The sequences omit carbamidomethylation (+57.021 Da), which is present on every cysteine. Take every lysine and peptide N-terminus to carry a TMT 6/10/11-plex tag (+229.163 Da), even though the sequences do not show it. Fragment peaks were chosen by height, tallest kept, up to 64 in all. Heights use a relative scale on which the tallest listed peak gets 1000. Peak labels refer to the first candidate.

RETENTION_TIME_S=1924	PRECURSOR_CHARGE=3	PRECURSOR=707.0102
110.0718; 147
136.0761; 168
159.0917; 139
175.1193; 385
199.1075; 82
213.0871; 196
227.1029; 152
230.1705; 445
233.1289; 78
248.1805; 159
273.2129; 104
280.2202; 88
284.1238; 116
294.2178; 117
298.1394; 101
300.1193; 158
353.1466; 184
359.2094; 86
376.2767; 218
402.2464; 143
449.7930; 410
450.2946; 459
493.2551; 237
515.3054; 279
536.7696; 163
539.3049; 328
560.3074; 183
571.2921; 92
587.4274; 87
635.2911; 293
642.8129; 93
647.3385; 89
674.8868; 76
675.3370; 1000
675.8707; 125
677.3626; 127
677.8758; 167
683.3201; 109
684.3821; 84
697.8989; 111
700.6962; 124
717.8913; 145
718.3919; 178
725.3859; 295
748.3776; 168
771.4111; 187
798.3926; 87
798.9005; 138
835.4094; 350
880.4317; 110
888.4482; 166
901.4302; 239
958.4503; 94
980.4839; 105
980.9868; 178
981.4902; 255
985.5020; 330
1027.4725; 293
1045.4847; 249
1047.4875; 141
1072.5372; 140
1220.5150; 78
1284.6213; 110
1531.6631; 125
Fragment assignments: {"110.0718": "imm. H", "136.0761": "imm. Y", "159.0917": "imm. W", "175.1193": "y1", "230.1705": "cleaved tag", "300.1193": "internal SPD", "359.2094": "b1", "402.2464": "y3", "493.2551": "y7^2", "536.7696": "y8^2", "539.3049": "y4", "571.2921": "b3-CH4SO", "635.2911": "b3", "642.8129": "y10^2", "684.3821": "b4-CH4SO", "725.3859": "y5", "748.3776": "b4", "771.4111": "b5-CH4SO", "798.3926": "y13-H2O^2", "798.9005": "y13-H2O^2+i", "835.4094": "b5", "888.4482": "y6", "985.5020": "y7", "1047.4875": "b7", "1072.5372": "y8", "1284.6213": "y10"}
Suggested sequence: EM(+15.99)ELSPDSPYWHQVR [near certain]
Modifications: oxidation on M2
Chemical formula: C91[13C]4H140N23[15N]O29S
Theoretical neutral mass: 2118.0043 Da
Intensity explained: 42%
Bond coverage: 11 of 14
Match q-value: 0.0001
Precursor neutral mass: 2118.009 Da

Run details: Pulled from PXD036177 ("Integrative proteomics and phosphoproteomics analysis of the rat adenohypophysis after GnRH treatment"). The origin of the sample is Rattus norvegicus. Conditions of this sample: material: adenohypophysis; multiplexed conditions: negative control and GnRH (gonadorelin) treated. The sample was digested using trypsin. These are HCD spectra acquired on Q Exactive HF.